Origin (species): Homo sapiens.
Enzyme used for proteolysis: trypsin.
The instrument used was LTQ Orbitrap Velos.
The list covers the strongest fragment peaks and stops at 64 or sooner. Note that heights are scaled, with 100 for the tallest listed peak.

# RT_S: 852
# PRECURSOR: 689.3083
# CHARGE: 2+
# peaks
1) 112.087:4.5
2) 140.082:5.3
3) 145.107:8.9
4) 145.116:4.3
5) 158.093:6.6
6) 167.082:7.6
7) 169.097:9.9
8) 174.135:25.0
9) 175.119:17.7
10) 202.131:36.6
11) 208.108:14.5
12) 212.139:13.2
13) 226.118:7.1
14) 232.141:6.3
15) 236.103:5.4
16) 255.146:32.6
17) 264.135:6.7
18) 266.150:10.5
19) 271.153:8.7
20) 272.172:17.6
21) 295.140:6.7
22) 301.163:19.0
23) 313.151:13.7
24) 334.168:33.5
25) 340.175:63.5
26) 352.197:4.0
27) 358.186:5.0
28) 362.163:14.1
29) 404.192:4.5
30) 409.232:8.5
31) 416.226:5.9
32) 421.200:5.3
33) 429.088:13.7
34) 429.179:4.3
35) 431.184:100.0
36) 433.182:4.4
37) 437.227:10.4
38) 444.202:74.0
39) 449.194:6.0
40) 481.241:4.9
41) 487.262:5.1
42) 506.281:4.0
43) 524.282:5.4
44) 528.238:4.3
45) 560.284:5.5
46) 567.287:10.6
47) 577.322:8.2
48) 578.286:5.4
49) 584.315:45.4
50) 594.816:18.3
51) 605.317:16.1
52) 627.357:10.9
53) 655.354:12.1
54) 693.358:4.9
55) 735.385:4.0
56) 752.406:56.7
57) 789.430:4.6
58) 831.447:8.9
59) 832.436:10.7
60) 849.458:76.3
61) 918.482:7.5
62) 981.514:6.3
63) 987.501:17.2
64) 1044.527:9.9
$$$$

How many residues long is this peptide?
Length: 12 residues.

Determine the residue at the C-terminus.
The residue is arginine (R).

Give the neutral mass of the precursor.
It comes to 1376.602 Da, via (m/z − 1.00728) × 2.

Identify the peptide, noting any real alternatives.
1) (itraq4)-GC(cam)S(ph)PPAPAGSPR (prob. 0.99)

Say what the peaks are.
112.087 = imm(R-NH3), 145.107 = intact tag, 158.093 = y1-NH3, 169.097 = int(PA), 174.135 = a1, 175.119 = y1, 202.131 = b1, 226.118 = int(PAG), 255.146 = y2-NH3, 266.150 = int(PPA), 272.172 = y2, 313.151 = int(PAGS), 334.168 = a2, 362.163 = b2, 416.226 = y4, 431.184 = b3-H3PO4, 481.241 = int(PAPAGS), 487.262 = y5, 528.238 = b4-H3PO4, 567.287 = y6-NH3, 584.315 = y6, 655.354 = y7, 735.385 = y8-NH3, 752.406 = y8, 831.447 = y9-H2O, 832.436 = y9-NH3, 849.458 = y9, 918.482 = y10-H3PO4

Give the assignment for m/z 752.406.
The annotation at m/z 752.406 is y8, which stands for the last 8 residues (PAPAGSPR), charge 1+.

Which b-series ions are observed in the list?
b1 and b2.

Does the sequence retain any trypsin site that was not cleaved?
No site was missed.